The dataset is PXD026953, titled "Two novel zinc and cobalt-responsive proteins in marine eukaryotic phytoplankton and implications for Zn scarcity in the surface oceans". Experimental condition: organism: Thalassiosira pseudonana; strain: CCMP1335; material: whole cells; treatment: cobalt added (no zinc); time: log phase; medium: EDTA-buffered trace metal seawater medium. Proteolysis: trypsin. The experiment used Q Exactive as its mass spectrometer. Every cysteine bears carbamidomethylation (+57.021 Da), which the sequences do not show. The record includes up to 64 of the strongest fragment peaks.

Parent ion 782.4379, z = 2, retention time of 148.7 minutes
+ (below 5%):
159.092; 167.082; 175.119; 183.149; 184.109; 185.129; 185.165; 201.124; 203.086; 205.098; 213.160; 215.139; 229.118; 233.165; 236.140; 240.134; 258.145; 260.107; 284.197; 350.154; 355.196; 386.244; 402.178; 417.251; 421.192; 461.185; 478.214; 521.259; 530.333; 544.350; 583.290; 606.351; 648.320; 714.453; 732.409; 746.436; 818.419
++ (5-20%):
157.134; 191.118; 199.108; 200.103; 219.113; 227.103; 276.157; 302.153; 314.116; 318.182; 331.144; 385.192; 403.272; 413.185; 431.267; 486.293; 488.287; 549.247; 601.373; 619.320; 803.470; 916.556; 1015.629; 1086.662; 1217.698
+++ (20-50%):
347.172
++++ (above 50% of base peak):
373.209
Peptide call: FAQMAVLGFIIPEK
Estimated probability: 0.99
Modifications: none
Molecular formula: C75H118N16O18S
Calculated mass: 1562.8531 Da
Precursor mass error: +5.2 ppm
Explained intensity: 76%
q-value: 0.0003
Order not fixed by the main ion series: F1-A2, F9-I10, E13-K14
Peak assignments: 185.165 -> internal VL-CO, 191.118 -> a2, 199.108 -> internal PE-CO, 200.103 -> internal AQ, 203.086 -> internal MA, 205.098 -> internal GF, 213.160 -> internal VL, 219.113 -> b2, 227.103 -> internal PE, 258.145 -> y2-H2O, 260.107 -> internal QM, 276.157 -> y2, 284.197 -> internal AVL, 302.153 -> internal MAV, 318.182 -> internal LGF, 331.144 -> internal AQM, 347.172 -> b3, 355.196 -> y3-H2O, 373.209 -> y3, 417.251 -> internal VLGF, 431.267 -> internal LGFI, 461.185 -> b4-NH3, 478.214 -> b4, 486.293 -> y4, 521.259 -> a5, 549.247 -> b5, 648.320 -> b6, 746.436 -> y6, 803.470 -> y7, 818.419 -> b8, 916.556 -> y8, 1015.629 -> y9, 1086.662 -> y10, 1217.698 -> y11